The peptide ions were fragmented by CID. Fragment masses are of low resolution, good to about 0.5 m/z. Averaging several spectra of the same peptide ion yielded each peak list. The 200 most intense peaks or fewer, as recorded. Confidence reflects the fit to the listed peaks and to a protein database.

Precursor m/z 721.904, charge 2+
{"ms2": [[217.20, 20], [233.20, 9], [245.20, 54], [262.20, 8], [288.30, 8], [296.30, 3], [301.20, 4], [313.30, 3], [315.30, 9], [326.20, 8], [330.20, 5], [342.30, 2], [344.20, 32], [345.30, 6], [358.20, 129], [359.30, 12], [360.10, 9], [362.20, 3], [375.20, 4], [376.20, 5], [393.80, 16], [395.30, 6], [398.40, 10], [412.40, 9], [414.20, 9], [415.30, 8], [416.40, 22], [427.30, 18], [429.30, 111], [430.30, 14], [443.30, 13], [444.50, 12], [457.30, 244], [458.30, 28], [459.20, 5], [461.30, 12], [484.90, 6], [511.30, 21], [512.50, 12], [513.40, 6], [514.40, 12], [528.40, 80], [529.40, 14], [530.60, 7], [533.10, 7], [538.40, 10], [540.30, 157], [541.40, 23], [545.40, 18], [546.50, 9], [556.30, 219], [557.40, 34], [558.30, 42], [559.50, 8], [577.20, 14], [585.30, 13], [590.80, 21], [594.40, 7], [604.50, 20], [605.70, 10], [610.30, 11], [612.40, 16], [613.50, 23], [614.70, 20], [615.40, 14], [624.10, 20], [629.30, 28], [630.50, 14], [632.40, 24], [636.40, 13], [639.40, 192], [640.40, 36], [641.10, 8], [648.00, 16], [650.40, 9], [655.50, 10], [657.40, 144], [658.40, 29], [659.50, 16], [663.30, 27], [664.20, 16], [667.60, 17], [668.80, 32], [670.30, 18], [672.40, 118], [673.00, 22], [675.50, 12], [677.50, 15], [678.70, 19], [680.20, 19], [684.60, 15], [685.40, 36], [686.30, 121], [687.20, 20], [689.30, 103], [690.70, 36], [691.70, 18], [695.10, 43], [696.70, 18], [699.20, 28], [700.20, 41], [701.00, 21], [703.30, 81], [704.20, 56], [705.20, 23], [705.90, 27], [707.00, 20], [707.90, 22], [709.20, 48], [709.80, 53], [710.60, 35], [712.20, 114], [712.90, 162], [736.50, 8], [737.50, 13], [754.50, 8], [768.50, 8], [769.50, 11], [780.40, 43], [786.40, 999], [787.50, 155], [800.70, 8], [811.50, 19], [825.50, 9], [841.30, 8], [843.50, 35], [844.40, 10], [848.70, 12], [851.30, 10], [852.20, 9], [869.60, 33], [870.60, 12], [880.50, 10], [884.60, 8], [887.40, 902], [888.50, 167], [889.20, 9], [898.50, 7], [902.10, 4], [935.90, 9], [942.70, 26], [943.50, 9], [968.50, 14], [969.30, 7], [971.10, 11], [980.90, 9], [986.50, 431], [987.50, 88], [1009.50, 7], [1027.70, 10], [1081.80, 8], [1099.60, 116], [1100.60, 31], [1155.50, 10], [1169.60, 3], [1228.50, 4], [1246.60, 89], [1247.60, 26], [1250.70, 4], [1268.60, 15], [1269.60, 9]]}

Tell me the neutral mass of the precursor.
In daltons, 1441.793, from (m/z − 1.00728) × 2.

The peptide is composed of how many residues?
A total of 13 residues.

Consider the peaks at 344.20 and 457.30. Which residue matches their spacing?
The gap equals 113.10 and corresponds to leucine or isoleucine (L/I), which has a residue mass of 113.08.

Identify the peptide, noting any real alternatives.
VPFLVTPGSEQIR 99%

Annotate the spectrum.
344.20	b3+
429.30	a4+
457.30	b4+
458.30	b4+ M+1
528.40	a5+
556.30	b5+
557.40	b5+ M+1
632.40	y5+
639.40	b6-H2O+
640.40	b6-H2O+ M+1
657.40	b6+
658.40	b6+ M+1
672.40	y12++ or y6-NH3+
689.30	y6+
712.90	parent-H2O++
786.40	y7+
787.50	y7+ M+1
887.40	y8+
888.50	y8+ M+1
986.50	y9+
987.50	y9+ M+1
1099.60	y10+
1100.60	y10+ M+1
1246.60	y11+
1247.60	y11+ M+1

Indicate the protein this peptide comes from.
Aconitase-ribosomal protein bL21m fusion protein (aco2, Q9P7D4), residues 421 to 433.